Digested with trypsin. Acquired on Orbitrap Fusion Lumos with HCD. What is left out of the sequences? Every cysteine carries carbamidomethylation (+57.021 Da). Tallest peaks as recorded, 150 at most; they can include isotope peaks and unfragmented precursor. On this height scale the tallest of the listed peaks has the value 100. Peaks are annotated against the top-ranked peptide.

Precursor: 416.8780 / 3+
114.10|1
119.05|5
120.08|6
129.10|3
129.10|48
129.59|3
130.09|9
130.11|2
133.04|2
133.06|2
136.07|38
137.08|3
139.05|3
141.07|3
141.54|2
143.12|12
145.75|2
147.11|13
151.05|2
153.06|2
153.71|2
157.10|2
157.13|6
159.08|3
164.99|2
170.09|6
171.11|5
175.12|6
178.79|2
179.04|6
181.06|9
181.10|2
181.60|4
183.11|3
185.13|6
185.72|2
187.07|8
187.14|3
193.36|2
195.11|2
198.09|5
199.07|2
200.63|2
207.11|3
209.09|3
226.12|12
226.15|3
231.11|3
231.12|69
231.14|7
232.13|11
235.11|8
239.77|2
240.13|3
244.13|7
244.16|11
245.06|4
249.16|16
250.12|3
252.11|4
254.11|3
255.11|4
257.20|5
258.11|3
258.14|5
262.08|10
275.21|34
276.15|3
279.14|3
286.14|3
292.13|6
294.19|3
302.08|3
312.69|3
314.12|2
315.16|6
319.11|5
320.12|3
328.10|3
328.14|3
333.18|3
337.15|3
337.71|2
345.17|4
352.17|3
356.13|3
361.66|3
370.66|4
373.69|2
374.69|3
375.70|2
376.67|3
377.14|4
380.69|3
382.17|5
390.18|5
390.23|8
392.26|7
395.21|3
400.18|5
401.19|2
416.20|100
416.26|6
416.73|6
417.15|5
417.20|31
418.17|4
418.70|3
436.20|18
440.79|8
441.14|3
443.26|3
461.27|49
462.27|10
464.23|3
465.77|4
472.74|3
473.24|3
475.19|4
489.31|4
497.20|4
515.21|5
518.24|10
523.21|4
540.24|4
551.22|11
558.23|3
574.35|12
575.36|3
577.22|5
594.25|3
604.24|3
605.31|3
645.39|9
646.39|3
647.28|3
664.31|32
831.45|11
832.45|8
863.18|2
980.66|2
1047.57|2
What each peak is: 147.11 y1 +K, 275.21 y2 +K, 390.23 y3 +D, 461.27 y4 +A, 231.14 y4 2+, 574.35 y5 +I, 645.39 y6 +A, 831.45 y8 +GE, 465.77 y9 2+ +V, 262.08 b2 +NM[Oxidation], 319.11 b3 +G, 475.19 b5 +VG, 604.24 b6 +E, 129.10 y1-H2O, 130.09 y1-NH3, 257.20 y2-H2O, 129.59 y2-NH3 2+, 443.26 y4-H2O, 198.09 b2-CH4SO, 245.06 b2-NH3, 255.11 b3-CH4SO, 302.08 b3-NH3, 540.24 b6-CH4SO, 258.11 int(GEA), 286.14 int(VGE), 315.16 int(ADK), 130.11 y1-H2O 13C, 462.27 y4 13C, 575.36 y5 13C, 646.39 y6 13C, 832.45 y8 13C
Candidate sequences:
  NM[Oxidation]GVGEAIADKK | very strong
Molecular formula: C51H89N15O19S | Precursor mass error: -4.7 ppm | Bonds covered: 10 of 11 | Neutral mass: 1247.612 Da | Termini: one end was not made by the enzyme | Order taken from the database: N1-M2